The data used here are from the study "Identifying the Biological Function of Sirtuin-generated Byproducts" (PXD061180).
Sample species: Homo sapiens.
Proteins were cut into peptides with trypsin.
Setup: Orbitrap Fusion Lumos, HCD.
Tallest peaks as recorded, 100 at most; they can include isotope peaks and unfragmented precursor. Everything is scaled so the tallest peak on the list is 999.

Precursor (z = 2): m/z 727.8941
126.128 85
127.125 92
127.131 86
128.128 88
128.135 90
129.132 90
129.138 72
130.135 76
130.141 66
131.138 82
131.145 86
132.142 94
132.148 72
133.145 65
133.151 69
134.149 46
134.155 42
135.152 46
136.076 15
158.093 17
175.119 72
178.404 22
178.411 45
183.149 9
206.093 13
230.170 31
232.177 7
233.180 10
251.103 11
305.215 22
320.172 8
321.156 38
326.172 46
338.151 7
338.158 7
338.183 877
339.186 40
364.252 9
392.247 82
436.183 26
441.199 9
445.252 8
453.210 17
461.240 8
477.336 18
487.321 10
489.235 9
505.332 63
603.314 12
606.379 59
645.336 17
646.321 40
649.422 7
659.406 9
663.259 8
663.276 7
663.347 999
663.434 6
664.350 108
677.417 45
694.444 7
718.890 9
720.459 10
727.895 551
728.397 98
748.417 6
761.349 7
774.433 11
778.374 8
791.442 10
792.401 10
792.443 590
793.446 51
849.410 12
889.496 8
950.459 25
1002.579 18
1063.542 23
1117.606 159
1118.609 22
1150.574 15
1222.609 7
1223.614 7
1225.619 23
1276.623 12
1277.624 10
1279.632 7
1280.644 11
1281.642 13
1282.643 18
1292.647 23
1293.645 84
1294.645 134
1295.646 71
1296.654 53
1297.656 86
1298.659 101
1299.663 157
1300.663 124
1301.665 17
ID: [TMTpro]-SITADPLDYR (very high, 99%)
Monoisotopic mass: 1453.7737 Da
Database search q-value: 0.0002
Protein: Nuclear pore complex protein Nup98-Nup96 (NUP98, P52948)
Position in protein: 1514-1523
Measured neutral mass: 1453.774 Da
Residues the ladder does not order: none
Interpreted peaks:
* 663.347 = y5
* 338.183 = y2
* 792.443 = b5
* 727.895 = prec++
* 1117.606 = b8
* 664.350 = y5 13C
* 728.397 = prec++ 13C
* 132.142 = reporter ion
* 127.125 = reporter ion
* 129.132 = reporter ion
* 128.135 = reporter ion
* 128.128 = reporter ion
* 127.131 = reporter ion
* 131.145 = reporter ion
* 126.128 = reporter ion
* 131.138 = reporter ion
* 392.247 = b1
* 130.135 = reporter ion
* 175.119 = y1
* 132.148 = reporter ion
* 129.138 = reporter ion
* 133.151 = reporter ion
* 130.141 = reporter ion
* 133.145 = reporter ion
* 505.332 = b2
* 606.379 = b3
* 793.446 = b5 13C
* 326.172 = DPL internal
* 135.152 = reporter ion
* 134.149 = reporter ion
* 677.417 = b4
* 134.155 = reporter ion
* 339.186 = y2 13C
* 646.321 = y5-NH3
* 321.156 = y2-NH3
* 436.183 = y3-NH3
* 950.459 = y8
* 1063.542 = y9
* 1118.609 = b8 13C
* 305.215 = tag ion
* 477.336 = a2
* 1002.579 = b7
* 453.210 = y3
* 645.336 = y5-H2O
* 158.093 = y1-NH3
* 136.076 = immonium Y
* 849.410 = y7
* 774.433 = b5-H2O
* 487.321 = b2-H2O
* 659.406 = b4-H2O
* 718.890 = prec-H2O++
* 489.235 = PLDY internal
* 441.199 = DPLD internal
* 364.252 = a1
* 778.374 = y6
* 889.496 = b6
* 320.172 = y2-H2O
* 761.349 = y6-NH3
* 649.422 = a4